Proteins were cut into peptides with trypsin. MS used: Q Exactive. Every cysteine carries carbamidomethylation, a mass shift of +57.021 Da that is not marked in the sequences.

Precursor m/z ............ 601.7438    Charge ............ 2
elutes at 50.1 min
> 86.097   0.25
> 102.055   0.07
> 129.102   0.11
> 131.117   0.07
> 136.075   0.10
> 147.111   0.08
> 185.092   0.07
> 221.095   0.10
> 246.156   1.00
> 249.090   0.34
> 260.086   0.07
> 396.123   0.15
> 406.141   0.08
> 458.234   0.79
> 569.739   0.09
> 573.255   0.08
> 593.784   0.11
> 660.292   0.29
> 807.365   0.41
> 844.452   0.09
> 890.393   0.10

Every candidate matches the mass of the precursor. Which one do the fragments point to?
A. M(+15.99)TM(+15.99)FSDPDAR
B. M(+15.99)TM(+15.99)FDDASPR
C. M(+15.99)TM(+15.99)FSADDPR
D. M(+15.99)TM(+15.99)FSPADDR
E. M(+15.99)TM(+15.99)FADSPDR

A, peptide M(+15.99)TM(+15.99)FSDPDAR. The number of matched b and y ions is 7 for A, 4 for B, 5 for C, 5 for D and 4 for E.

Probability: 99%
Interpreted peaks: 185.09 (b2-CH4SO) | 221.10 (a2) | 246.16 (y2) | 249.09 (b2) | 396.12 (b3) | 458.23 (y4) | 569.74 (p-CH4SO^2) | 573.26 (y5) | 660.29 (y6) | 807.37 (y7) | 890.39 (y8-CH4SO)